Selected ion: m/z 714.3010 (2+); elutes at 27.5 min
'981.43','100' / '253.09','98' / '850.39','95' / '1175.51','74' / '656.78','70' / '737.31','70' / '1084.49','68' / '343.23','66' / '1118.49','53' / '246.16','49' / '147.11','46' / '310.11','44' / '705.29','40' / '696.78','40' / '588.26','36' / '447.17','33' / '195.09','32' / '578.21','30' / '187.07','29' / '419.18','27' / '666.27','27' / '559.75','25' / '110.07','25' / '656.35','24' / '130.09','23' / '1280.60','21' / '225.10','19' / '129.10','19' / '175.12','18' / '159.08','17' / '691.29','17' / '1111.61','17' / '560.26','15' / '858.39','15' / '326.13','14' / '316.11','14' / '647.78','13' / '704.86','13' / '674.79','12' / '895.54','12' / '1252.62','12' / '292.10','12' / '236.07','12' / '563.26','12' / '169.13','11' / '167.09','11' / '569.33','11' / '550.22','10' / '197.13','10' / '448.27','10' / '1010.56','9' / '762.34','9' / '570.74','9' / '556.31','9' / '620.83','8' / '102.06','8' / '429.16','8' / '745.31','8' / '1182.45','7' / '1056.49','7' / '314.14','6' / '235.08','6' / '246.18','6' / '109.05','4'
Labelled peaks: y1 at 175.12, y2 at 246.16, y5 at 563.26, y6 at 666.27, y7 at 737.31, y8 at 850.39, y9 at 981.43, y10 at 1118.49, y10^2 at 559.75, y11 at 1175.51, y11^2 at 588.26, b2 at 253.09, b3 at 310.11, b4 at 447.17, b5 at 578.21, b6 at 691.29, b7 at 762.34, b11 at 1182.45, y12-H2O^2 at 647.78, b2-H2O at 235.08, b3-H2O at 292.10, b4-H2O at 429.16, a2 at 225.10, a4 at 419.18, a5 at 550.22, int HG-CO at 167.09, int HG at 195.09, int GHM at 326.13, immonium E at 102.06, immonium H at 110.07
Possible identities:
  DHGHMLACGMEAR | 0.90
Protein: Pyruvate dehydrogenase E1 component subunit alpha (pdhA, A1B8W4) | Protein positions: 78-90 | Organism: Paracoccus denitrificans | Observed mass: 1426.587 Da
Probably mixed in: DAETDGRLPEPVK/2 at m/z 713.86, with y1 at 147.11, b2 at 187.07, y2 at 246.18, b3 at 316.11, y3 at 343.23, y5 at 569.33, b7 at 745.31, y8 at 895.54, y9 at 1010.56, b10 at 1084.49, y10 at 1111.61

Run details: Source species: Paracoccus denitrificans SD1. Digestion: trypsin. Fragmentation was carried out by HCD, with Orbitrap Exploris 480 as the instrument.